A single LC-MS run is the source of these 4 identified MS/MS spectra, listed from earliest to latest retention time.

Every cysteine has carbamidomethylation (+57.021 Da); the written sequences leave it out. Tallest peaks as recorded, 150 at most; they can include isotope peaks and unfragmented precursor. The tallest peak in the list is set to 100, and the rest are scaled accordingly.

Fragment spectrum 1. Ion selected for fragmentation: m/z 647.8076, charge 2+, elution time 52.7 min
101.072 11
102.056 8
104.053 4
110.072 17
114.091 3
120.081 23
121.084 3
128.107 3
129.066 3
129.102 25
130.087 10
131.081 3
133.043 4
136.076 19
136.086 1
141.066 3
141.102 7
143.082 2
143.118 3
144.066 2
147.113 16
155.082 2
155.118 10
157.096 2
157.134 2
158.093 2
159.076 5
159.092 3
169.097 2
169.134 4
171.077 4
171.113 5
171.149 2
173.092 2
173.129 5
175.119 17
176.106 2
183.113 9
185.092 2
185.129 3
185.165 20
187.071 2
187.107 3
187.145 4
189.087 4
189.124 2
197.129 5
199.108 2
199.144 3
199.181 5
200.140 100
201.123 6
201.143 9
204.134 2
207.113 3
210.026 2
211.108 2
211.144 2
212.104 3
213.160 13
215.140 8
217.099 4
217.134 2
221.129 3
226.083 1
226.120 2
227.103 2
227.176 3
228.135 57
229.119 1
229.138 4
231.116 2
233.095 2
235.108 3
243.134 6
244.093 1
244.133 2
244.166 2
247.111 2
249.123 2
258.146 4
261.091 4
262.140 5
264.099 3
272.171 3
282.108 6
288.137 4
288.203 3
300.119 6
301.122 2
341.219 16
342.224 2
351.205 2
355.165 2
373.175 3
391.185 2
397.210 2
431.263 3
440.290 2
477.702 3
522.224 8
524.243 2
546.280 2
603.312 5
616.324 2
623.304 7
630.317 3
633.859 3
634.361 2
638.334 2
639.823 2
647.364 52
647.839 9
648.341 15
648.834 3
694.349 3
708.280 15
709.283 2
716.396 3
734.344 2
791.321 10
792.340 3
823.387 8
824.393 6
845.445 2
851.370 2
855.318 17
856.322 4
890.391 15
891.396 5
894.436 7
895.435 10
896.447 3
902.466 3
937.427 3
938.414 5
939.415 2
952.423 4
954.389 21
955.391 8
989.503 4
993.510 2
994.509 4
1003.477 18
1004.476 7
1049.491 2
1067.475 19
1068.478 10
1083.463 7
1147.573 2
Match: NIIVM(ox)GEMEDK
Confidence: 99%
Precursor mass error: +4.8 ppm
Share of listed intensity explained: 44%
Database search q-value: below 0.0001
Peak annotations: y1 at 147.11; y2 at 262.14; y3 at 391.19; y4 at 522.22; y6 at 708.28; y7 at 855.32; y8 at 954.39; y8^2 at 477.70; y9 at 1067.48; b2 at 228.14; b3 at 341.22; b4 at 440.29; y1-H2O at 129.10; y1-NH3 at 130.09; y2-H2O at 244.13; y3-H2O at 373.18; y7-CH4SO at 791.32; y8-CH4SO at 890.39; y9-CH4SO at 1003.48; b2-NH3 at 211.11; a2 at 200.14; immonium E at 102.06; immonium M at 104.05; a2 M+1 at 201.14; b2 M+1 at 229.14; b3 M+1 at 342.22; y6 M+1 at 709.28; y7 M+1 at 856.32; y8-CH4SO M+1 at 891.40; y8 M+1 at 955.39; y9-CH4SO M+1 at 1004.48; y9 M+1 at 1068.48

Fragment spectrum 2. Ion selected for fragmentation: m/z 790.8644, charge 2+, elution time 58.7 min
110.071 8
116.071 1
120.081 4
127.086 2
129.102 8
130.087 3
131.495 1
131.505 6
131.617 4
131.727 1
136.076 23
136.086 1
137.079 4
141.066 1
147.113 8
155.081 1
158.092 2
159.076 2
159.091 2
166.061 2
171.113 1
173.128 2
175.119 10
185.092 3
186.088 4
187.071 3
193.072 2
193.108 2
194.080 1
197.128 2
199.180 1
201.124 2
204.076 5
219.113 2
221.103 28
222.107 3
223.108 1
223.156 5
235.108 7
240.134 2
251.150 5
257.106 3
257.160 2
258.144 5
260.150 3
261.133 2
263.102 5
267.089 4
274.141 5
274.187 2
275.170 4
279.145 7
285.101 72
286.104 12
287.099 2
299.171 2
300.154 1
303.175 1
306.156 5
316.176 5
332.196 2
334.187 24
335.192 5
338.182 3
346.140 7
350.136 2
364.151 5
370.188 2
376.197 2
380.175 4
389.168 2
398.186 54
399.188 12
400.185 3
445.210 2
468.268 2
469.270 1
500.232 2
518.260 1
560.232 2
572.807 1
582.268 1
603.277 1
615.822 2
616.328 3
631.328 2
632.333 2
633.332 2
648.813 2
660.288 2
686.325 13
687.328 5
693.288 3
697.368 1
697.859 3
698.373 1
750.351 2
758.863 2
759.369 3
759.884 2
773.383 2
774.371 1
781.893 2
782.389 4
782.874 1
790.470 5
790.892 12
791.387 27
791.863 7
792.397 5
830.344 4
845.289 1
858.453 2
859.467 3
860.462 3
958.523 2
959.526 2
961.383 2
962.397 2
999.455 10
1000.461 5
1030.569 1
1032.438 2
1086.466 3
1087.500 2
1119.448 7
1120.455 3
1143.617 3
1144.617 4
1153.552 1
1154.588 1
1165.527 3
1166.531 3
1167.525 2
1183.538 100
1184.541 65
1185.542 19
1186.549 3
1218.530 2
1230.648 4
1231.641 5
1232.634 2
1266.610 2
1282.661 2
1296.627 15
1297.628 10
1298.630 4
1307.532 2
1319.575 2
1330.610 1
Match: M(ox)HLPSPTDSNFYR
Confidence: 99%
Precursor mass error: +3.4 ppm
Share of listed intensity explained: 63%
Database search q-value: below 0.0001
Peak annotations: y1 at 175.12; y2 at 338.18; y5 at 686.33; y8 at 999.46; y8^2 at 500.23; y10 at 1183.54; y11 at 1296.63; y11^2 at 648.81; b2 at 285.10; b3 at 398.19; b5 at 582.27; y1-NH3 at 158.09; y10-H2O at 1165.53; b2-CH4SO at 221.10; b2-H2O at 267.09; b3-CH4SO at 334.19; b3-H2O at 380.18; a2 at 257.11; a3 at 370.19; parent-CH4SO^2 at 758.86; int PS at 185.09; int HL-CO at 223.16; int HL at 251.15; immonium H at 110.07; immonium F at 120.08; immonium Y at 136.08; immonium Y M+1 at 137.08; b2-CH4SO M+1 at 222.11; b2-CH4SO M+2 at 223.11; b2 M+1 at 286.10; b3-CH4SO M+1 at 335.19; b3 M+1 at 399.19; y5 M+1 at 687.33; parent-CH4SO^2 M+1 at 759.37; y8 M+1 at 1000.46; y10-H2O M+1 at 1166.53; y10-H2O M+2 at 1167.53; y10 M+1 at 1184.54; y10 M+2 at 1185.54; y10 M+3 at 1186.55; y11 M+1 at 1297.63; y11 M+2 at 1298.63

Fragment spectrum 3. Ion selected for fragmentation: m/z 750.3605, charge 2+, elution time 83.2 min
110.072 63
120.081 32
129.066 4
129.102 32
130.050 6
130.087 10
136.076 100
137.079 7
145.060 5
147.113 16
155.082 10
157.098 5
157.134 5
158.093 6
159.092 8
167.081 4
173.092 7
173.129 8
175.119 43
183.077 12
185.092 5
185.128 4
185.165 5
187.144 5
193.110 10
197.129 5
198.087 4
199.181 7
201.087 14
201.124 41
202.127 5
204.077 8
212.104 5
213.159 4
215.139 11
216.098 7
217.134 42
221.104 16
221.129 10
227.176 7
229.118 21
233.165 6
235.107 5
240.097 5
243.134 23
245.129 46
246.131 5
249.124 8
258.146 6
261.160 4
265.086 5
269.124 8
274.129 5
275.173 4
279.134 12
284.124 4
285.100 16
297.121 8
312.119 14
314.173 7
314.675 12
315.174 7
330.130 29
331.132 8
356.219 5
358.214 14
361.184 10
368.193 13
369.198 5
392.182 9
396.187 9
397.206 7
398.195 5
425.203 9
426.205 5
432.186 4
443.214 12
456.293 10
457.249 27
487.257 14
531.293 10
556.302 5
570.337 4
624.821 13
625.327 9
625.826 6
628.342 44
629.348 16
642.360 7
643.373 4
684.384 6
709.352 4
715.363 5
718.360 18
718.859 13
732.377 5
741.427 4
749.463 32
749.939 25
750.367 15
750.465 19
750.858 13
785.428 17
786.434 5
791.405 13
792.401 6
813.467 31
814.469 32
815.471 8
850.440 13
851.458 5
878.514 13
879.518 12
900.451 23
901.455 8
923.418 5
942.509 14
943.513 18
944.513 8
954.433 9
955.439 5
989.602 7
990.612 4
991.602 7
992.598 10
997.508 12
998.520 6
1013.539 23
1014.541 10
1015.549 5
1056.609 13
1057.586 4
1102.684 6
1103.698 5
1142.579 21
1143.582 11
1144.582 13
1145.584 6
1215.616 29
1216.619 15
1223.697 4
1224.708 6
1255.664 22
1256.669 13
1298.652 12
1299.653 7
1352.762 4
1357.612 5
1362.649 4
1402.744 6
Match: HM(ox)AFFGLTEFQR
Confidence: 99%
Precursor mass error: +2.5 ppm
Share of listed intensity explained: 18%
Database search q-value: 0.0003
Peak annotations: y1 at 175.12; y6^2 at 397.21; y7 at 850.44; y8 at 997.51; y9 at 1144.58; y10 at 1215.62; y11 at 1362.65; b2 at 285.10; y1-NH3 at 158.09; y11-CH4SO at 1298.65; b2-CH4SO at 221.10; parent-CH4SO^2 at 718.36; immonium H at 110.07; immonium F at 120.08; parent-CH4SO^2 M+1 at 718.86; y8 M+1 at 998.52; y9 M+1 at 1145.58; y10 M+1 at 1216.62; y11-CH4SO M+1 at 1299.65

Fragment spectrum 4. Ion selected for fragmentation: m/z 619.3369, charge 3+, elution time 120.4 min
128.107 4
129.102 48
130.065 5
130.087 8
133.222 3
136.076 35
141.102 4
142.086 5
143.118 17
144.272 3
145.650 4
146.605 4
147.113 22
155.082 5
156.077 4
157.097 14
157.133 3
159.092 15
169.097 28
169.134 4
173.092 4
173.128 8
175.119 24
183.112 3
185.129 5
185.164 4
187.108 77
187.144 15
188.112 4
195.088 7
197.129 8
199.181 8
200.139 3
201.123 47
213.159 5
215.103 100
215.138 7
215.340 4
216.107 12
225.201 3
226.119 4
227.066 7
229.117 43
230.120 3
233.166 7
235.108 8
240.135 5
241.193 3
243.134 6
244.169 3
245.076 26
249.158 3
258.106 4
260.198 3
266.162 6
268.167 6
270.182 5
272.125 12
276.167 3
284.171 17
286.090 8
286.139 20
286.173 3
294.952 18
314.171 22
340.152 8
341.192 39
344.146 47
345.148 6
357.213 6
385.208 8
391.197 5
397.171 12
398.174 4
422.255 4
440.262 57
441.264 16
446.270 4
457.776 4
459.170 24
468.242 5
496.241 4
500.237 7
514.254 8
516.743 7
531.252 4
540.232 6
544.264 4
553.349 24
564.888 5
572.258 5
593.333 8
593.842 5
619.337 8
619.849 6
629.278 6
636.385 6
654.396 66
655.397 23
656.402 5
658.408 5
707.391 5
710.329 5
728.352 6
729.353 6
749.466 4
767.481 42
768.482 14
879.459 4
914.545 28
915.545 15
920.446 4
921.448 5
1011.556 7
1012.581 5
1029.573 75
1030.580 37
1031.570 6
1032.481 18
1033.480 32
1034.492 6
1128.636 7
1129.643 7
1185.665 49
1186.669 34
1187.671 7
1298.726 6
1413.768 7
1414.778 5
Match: VDVEDLGVDFLTIVGHK
Confidence: 99%
Precursor mass error: +8.7 ppm
Share of listed intensity explained: 72%
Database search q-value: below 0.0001
Peak annotations: y1 at 147.11; y2 at 284.17; y3 at 341.19; y4 at 440.26; y5 at 553.35; y6 at 654.40; y7 at 767.48; y8 at 914.55; y8^2 at 457.78; y9 at 1029.57; y10 at 1128.64; y11 at 1185.67; y11^2 at 593.33; y12 at 1298.73; y13 at 1413.77; y13^2 at 707.39; b2 at 215.10; b3 at 314.17; b7 at 728.35; y1-H2O at 129.10; y1-NH3 at 130.09; y2-H2O at 266.16; y6-H2O at 636.39; y7-H2O at 749.47; y9-H2O at 1011.56; b5-H2O at 540.23; b7-H2O at 710.33; a2 at 187.11; a3 at 286.17; int GV at 157.10; int IV-CO at 185.16; int LT-CO at 187.14; int GH at 195.09; int LT-H2O at 197.13; int VE-CO at 201.12; int IV at 213.16; int LT at 215.14; int ED-H2O at 227.07; int VE at 229.12; int ED at 245.08; int LGV at 270.18; int GVD at 272.13; int DLG at 286.14; int DVE at 344.15; int DLGV at 385.21; int DVED at 459.17; a2 M+1 at 188.11; b2 M+1 at 216.11; int VE M+1 at 230.12; int DVE M+1 at 345.15; y4 M+1 at 441.26; y6 M+1 at 655.40; y6 M+2 at 656.40; y7 M+1 at 768.48; y8 M+1 at 915.55; y9 M+1 at 1030.58; y10 M+1 at 1129.64; y11 M+1 at 1186.67; y11 M+2 at 1187.67; y13 M+1 at 1414.78

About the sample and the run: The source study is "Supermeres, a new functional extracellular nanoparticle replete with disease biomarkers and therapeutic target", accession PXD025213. The sample was sourced from Homo sapiens. The protease used was trypsin. The instrument was Q Exactive Plus, and the fragmentation method was HCD.